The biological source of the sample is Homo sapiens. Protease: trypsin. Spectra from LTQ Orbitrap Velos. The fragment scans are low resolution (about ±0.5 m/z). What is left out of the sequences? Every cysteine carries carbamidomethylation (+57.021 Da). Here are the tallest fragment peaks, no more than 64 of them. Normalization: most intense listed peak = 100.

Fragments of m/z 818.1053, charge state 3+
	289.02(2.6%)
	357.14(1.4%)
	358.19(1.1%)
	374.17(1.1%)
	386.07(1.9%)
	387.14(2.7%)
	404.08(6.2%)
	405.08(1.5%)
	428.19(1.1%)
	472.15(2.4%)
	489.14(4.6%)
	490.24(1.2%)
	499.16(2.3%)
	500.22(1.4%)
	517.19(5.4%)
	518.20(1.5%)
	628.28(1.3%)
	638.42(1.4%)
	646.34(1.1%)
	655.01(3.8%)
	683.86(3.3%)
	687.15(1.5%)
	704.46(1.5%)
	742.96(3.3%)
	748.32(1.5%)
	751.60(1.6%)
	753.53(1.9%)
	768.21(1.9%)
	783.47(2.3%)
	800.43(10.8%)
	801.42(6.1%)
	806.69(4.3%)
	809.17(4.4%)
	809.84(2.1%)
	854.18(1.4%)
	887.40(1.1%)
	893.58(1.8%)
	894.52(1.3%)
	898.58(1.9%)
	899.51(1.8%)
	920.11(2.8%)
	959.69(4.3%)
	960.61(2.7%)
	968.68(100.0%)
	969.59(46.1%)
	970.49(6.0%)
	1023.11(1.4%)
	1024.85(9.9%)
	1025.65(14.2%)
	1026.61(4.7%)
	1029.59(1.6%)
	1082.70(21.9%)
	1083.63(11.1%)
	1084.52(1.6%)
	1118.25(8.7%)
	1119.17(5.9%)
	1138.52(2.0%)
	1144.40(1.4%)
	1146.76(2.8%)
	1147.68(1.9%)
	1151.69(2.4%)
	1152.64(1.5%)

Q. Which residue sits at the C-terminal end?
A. Lysine (K).

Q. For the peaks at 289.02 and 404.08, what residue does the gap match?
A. Observed difference: 115.06. Matching residue: aspartate (D). Residue mass: 115.03.

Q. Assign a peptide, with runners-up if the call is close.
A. CGADIPSQEADK[Label:2H(4)]MFFLIEK[Label:2H(4)]IK[Label:2H(4)]
Conf.: 99%

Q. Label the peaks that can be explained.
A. {"289.02": "b3", "404.08": "b4", "405.08": "b4 isotope", "517.19": "b5", "518.20": "b5 isotope", "655.01": "y10++", "683.86": "y17+++", "920.11": "y15++", "959.69": "y16-H2O++", "968.68": "y16++", "1024.85": "y17++", "1082.70": "y18++", "1118.25": "y19++", "1146.76": "y20++", "1151.69": "b20++"}

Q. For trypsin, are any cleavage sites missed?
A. Missed cleavages: none.

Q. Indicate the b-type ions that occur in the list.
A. b3, b4, b5 and b20.

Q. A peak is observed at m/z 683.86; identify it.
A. The signal at m/z 683.86 is annotated y17+++: the last 17 residues (IPSQEADKMFFLIEKIK), charge 3+.

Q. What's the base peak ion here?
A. m/z 968.68: y16++, the last 16 residues (PSQEADKMFFLIEKIK), charge 2+.